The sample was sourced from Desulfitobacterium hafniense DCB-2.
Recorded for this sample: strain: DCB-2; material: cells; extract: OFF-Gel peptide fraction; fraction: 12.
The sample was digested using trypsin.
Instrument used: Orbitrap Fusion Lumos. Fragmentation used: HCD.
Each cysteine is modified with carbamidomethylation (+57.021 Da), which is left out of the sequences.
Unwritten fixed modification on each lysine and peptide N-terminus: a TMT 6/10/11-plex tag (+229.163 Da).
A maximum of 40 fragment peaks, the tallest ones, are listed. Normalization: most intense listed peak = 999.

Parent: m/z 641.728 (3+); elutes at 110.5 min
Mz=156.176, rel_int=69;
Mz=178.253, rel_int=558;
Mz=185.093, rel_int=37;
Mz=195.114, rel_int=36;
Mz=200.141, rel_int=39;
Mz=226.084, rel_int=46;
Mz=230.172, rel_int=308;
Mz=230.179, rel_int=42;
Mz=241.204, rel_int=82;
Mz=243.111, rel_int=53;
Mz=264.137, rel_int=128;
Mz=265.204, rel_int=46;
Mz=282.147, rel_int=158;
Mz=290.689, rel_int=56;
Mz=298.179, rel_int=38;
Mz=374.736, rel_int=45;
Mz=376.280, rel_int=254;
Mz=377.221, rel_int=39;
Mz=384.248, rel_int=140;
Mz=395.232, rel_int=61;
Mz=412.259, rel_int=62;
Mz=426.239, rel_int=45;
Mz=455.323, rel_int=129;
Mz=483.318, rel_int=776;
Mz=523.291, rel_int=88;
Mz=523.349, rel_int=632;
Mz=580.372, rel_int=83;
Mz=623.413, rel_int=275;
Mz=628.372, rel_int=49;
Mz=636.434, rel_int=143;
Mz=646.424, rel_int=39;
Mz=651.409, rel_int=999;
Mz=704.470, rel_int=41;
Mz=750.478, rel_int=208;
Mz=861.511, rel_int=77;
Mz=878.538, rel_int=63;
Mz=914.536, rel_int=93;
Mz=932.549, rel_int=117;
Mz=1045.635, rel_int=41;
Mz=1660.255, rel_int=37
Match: PGVPAPPSLQNIFK
Assignment confidence: confident, 99%
Elemental formula: C85[13C]8H149N19[15N]2O22
Cleavages seen: 10 of 13
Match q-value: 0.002
Protein match: Uracil-DNA glycosylase (ung, B8FSV8)
Neutral mass: 1922.162 Da
Labelled peaks: 376.28 [y(1)+], 523.35 [y(2)+], 636.43 [y(3)+], 750.48 [y(4)+], 878.54 [y(5)+], 384.25 [b(2)+], 483.32 [b(3)+], 580.37 [b(4)+], 651.41 [b(5)+], 932.55 [b(8)+], 1045.64 [b(9)+], 861.51 [y(5)-NH3+], 628.37 [y(9)-NH3++], 914.54 [b(8)-H2O+], 455.32 [a(3)+], 623.41 [a(5)+], 185.09 [int(PS)], 195.11 [int(PP)], 243.11 [int(QN)], 264.14 [int(PPS-H2O)], 282.15 [int(PPS)], 298.18 [int(PSL)], 395.23 [int(PPSL)], 426.24 [int(PSLQ)], 523.29 [int(PPSLQ)], 230.17 [cleaved tag]